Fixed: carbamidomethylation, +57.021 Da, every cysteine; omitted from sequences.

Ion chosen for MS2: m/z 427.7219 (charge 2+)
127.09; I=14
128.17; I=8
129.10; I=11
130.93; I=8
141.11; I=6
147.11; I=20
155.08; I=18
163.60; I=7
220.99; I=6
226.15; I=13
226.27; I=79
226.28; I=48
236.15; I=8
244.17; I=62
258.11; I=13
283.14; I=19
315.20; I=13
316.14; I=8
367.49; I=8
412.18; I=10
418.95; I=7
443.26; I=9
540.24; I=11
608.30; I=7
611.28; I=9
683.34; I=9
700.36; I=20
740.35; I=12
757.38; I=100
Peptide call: PGQEQAPK, probability 99%
Modified residues: none
Formula: C36H59N11O13
Calculated mass: 853.4294 Da
Mass error: -0.2 ppm
Bonds covered: 7 of 7
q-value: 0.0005
Observed mass: 853.429 Da
Peak identities:
- 757.38: y7
- 244.17: y2
- 147.11: y1
- 700.36: y6
- 283.14: b3
- 155.08: b2
- 127.09: a2
- 315.20: y3
- 226.15: y2-H2O
- 258.11: QE internal
- 740.35: y7-NH3
- 129.10: y1-H2O
- 540.24: b5
- 412.18: b4
- 443.26: y4
- 611.28: b6
- 683.34: y6-NH3

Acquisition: The study's record names Synechocystis sp. PCC 6803 and Chlamydomonas reinhardtii. The study identifies interaction partners of the chloroplast protein VIA1 and the thylakoid remodelling factor VIPP1, using FLAG and anti-VIPP1 co-immunoprecipitation with mass spectrometry in Chlamydomonas reinhardtii under standard and high light, in wild type and via1 backgrounds, with bead-only or untagged controls. A FLAG IP of a tagged VIA1 ortholog in Synechocystis sp. PCC 6803 tests conservation. Sample conditions: extract: co-immunoprecipitation eluate, in-gel trypsin digest. For digestion, trypsin was used. Peptides were fragmented with HCD.